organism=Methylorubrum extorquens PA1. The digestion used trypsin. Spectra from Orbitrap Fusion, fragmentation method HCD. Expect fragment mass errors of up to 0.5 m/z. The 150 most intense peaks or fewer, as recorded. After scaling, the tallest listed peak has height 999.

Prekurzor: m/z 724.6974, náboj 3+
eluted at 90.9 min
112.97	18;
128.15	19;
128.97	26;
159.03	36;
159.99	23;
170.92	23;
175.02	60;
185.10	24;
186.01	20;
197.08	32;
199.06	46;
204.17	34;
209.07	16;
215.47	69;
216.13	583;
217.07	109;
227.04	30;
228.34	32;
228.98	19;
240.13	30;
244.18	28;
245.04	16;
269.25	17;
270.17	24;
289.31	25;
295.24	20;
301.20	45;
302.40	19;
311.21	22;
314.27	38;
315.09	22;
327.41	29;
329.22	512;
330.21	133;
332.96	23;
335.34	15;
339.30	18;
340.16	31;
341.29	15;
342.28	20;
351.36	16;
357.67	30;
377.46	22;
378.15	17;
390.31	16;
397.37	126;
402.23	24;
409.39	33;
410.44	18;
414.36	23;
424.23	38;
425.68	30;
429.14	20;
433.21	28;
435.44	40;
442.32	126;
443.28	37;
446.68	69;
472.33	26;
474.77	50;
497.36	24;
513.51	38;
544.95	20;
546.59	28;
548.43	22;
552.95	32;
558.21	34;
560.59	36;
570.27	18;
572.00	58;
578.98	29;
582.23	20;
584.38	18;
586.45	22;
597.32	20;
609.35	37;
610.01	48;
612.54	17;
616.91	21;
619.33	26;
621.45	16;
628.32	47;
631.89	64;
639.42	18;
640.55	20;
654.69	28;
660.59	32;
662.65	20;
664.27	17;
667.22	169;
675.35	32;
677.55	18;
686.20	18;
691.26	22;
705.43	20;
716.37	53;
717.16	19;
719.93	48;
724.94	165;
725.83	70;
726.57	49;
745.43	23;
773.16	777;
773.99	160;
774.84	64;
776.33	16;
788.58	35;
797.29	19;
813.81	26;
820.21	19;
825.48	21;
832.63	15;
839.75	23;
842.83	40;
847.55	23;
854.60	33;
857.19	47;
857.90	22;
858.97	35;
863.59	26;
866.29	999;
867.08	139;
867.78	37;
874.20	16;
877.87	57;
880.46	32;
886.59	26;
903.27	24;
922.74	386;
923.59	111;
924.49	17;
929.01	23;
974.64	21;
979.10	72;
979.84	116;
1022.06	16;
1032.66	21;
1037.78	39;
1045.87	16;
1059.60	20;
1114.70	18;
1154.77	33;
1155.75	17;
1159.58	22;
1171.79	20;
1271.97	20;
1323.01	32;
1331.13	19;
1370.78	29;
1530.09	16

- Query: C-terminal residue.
  Arginine (R).

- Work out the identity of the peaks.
  175.02  y1 +R
552.95  y9²⁺
667.22  y11²⁺ +VE
773.16  y13²⁺ +PD
866.29  y14²⁺ +W
922.74  y15²⁺ +I
979.10  y16²⁺ +L
216.13  b2 +TN
329.22  b3 +L
442.32  b4 +I
628.32  b5 +W
311.21  b3-H2O
301.20  a3
159.03  imm(W)
443.28  b4 13C

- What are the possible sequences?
  TNLIWPDVEIVEADMRDR
Conf.: 99%

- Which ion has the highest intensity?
  mz=866.29; ion=y14²⁺; description=the last 14 residues (WPDVEIVEADMRDR), charge 2+

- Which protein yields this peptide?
  Putative dihydroflavonol-4-reductase (Dihydrokaempferol 4-reductase) (TK0001_4085, A0A2N9ATM1), residues 56 to 73; it is shared, with other genes numbering 1.